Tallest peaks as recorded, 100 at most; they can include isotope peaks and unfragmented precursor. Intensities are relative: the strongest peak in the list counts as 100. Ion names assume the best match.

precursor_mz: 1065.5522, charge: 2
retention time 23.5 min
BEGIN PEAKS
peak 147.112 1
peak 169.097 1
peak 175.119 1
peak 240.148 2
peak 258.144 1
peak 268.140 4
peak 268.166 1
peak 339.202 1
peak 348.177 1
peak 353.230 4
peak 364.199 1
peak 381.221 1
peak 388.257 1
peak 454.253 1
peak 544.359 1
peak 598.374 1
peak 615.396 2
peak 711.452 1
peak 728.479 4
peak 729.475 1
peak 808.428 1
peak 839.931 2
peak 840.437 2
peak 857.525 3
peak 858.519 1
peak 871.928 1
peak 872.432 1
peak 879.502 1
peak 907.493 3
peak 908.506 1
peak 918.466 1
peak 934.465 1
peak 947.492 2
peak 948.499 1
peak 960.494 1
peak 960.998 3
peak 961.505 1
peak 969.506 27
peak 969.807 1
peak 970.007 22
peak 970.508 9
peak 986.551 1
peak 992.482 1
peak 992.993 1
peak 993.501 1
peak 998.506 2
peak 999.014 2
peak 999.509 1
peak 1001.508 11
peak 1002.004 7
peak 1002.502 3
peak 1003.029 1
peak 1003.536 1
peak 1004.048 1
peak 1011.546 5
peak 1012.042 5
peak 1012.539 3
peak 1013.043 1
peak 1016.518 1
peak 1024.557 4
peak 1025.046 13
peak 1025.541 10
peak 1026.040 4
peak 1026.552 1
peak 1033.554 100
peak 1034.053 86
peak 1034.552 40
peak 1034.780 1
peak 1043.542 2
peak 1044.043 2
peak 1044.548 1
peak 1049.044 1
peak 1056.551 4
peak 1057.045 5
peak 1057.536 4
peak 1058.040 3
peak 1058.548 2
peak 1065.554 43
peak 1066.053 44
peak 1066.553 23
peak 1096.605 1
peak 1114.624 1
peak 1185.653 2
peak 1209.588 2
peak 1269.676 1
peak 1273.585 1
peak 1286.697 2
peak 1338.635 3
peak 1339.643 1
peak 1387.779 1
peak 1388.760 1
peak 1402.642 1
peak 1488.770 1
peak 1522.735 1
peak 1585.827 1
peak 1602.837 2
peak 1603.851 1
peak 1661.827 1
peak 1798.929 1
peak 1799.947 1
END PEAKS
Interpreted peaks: 1033.554 (precursor-CH4SO 2+); 1034.053 (precursor-CH4SO 2+ iso1); 1066.053 (precursor 2+ iso1); 1065.554 (precursor 2+); 1034.552 (precursor-CH4SO 2+ iso2); 1066.553 (precursor 2+ iso2); 1001.508 (y18-NH3 2+); 1002.004 (y18-NH3 2+ iso1); 1057.045 (precursor-H2O 2+ iso1); 268.140 (b2); 1056.551 (precursor-H2O 2+); 353.230 (a3); 728.479 (y6); 1002.502 (y18-NH3 2+ iso2); 857.525 (y7); 1338.635 (b13-CH4SO); 1602.837 (y15); 240.148 (a2); 1209.588 (b12-CH4SO); 1185.653 (y10); 1286.697 (y11); 615.396 (y5); 388.257 (y3); 364.199 (b3-NH3); 986.551 (y8); 1339.643 (b13-CH4SO iso1); 1269.676 (y11-NH3); 258.144 (y2-NH3); 1114.624 (y9); 1273.585 (b12); 729.475 (y6 iso1); 544.359 (y4); 871.928 (b16 2+); 1603.851 (y15 iso1); 711.452 (y6-NH3); 381.221 (b3); 872.432 (b16 2+ iso1); 1387.779 (y12); 1585.827 (y15-NH3); 1402.642 (b13); 992.482 (b18 2+); 1096.605 (y9-H2O); 598.374 (y5-NH3); 147.112 (y1)
Possible peptides:
1. [-17.0265]-QRLM[+15.9949]GGTTTAQEEIARLQK	very high, 99%
Modifications: cyclisation to pyroglutamate on the N-terminus and oxidation on M4 | Chemical formula: C88H152N28O31S | Calculated monoisotopic mass: 2129.0899 Da | Precursor mass error: -0.0 ppm | Intensity explained: 72% | Bond coverage: 14 of 18 | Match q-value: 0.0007 | Protein match: OmpA-like domain-containing protein (NITMOv2_2507, A0A0K2GD97) | Taxon: Nitrospira moscoviensis

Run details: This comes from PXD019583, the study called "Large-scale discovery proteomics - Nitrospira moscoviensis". Taxonomy: Nitrospira moscoviensis. The sample: strain: M-1; genome: NZ_CP011801.1; material: cells; medium: NOB mineral salts medium with nitrite; setting: membrane bioreactor, steady state; extract: membrane protein fraction (DDM solubilised). Proteolysis: trypsin. Acquisition instrument: Q Exactive.